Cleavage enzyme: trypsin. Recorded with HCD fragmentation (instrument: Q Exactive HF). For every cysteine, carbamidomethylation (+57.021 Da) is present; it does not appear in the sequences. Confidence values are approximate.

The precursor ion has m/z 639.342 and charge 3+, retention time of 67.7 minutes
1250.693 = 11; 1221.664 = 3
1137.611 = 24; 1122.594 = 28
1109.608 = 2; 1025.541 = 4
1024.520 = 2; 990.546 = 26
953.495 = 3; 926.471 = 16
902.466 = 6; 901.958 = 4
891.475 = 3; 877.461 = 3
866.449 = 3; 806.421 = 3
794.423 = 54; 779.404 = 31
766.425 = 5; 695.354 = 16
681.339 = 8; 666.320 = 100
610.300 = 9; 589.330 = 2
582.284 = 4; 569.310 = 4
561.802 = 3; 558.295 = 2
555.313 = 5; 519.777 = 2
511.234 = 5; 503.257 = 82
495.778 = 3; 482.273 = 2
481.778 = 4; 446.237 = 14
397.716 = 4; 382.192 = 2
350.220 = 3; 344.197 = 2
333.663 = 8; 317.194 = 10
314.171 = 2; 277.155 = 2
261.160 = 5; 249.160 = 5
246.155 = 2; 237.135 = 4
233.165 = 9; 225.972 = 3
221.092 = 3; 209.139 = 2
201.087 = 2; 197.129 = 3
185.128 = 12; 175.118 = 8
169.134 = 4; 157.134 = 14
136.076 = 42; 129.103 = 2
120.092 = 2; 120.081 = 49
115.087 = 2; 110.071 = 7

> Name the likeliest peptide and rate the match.
LAEMLHVPVFLYGEAAR - almost certain, 99%

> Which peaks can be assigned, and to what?
110.071 = imm(H), 120.081 = imm(F), 136.076 = imm(Y), 157.134 = a2, 169.134 = int(VP-CO), 175.118 = y1, 185.128 = b2, 197.129 = int(VP), 201.087 = int(AE), 209.139 = int(HV-CO), 221.092 = int(YG), 233.165 = int(FL-CO), 237.135 = int(HV), 246.155 = y2, 249.160 = int(LY-CO), 261.160 = int(FL), 277.155 = int(LY), 314.171 = b3, 317.194 = y3, 333.663 = y6++, 344.197 = int(PVF), 350.220 = int(LHV), 382.192 = int(MLH), 397.716 = b7++, 446.237 = y4, 495.778 = b9++, 503.257 = y5, 511.234 = int(EMLH), 558.295 = b5, 561.802 = y10++, 569.310 = b10++, 666.320 = y6, 695.354 = b6, 766.425 = a7, 779.404 = y7, 794.423 = b7, 866.449 = y15++, 891.475 = b8, 901.958 = y16++, 902.466 = y16++ iso1, 926.471 = y8, 990.546 = b9, 1025.541 = y9, 1122.594 = y10, 1137.611 = b10, 1221.664 = y11, 1250.693 = b11

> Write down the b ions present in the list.
b2, b3, b5, b6, b7, b8, b9, b10 and b11.

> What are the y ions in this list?
y1, y2, y3, y4, y5, y6, y7, y8, y9, y10, y11, y15 and y16.

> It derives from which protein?
Formimidoyltransferase-cyclodeaminase (SMAX5B_002140, A0A2U9AUW6), residues 115 to 131 (not unique: other genes encoding it, 2).